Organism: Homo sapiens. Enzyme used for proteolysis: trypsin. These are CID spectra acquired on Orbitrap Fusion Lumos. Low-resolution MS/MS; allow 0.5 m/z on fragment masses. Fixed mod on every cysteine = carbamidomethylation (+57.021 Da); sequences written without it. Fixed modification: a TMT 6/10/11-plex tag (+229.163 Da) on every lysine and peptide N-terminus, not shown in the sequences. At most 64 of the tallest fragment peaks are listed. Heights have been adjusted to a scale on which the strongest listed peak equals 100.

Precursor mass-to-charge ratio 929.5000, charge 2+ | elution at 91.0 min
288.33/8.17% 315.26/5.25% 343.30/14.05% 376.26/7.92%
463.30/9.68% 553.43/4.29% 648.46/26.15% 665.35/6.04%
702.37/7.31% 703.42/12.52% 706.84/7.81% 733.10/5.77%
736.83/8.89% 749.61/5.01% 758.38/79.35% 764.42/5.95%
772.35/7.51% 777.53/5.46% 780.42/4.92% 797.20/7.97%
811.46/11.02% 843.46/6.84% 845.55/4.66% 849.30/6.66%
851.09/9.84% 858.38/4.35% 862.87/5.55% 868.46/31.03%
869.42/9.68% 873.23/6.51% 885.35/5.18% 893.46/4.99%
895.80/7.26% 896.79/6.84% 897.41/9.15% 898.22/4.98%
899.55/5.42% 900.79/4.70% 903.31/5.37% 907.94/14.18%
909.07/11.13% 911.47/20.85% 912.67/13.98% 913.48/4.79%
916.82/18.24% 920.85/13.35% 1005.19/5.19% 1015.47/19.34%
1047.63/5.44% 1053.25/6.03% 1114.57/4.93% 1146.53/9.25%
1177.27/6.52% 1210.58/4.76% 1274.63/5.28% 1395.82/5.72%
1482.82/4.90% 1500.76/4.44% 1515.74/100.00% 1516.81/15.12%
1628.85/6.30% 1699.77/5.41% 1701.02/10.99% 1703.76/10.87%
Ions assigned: 376.26 (y1+) | 463.30 (y2+) | 648.46 (y4+) | 811.46 (y5+) | 868.46 (y6+) | 1015.47 (y7+) | 1146.53 (y8+) | 1274.63 (y9+) | 1515.74 (y12+) | 758.38 (y12++) | 343.30 (b1+) | 843.46 (b6+) | 1047.63 (b8+) | 1210.58 (b9+) | 1395.82 (b11+) | 1482.82 (b12+) | 315.26 (a1+) | 869.42 (y6+ 13C) | 1516.81 (y12+ 13C)
Possible peptides:
  LPGSQMFGYGQSK (99%)
Formula: C78[13C]8H134N18[15N]2O23S
Error: -0.3 ppm
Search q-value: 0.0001
Organism: Homo sapiens
Measured neutral mass: 1856.985 Da
Stretches of unproven order: P2-S4, G10-Q11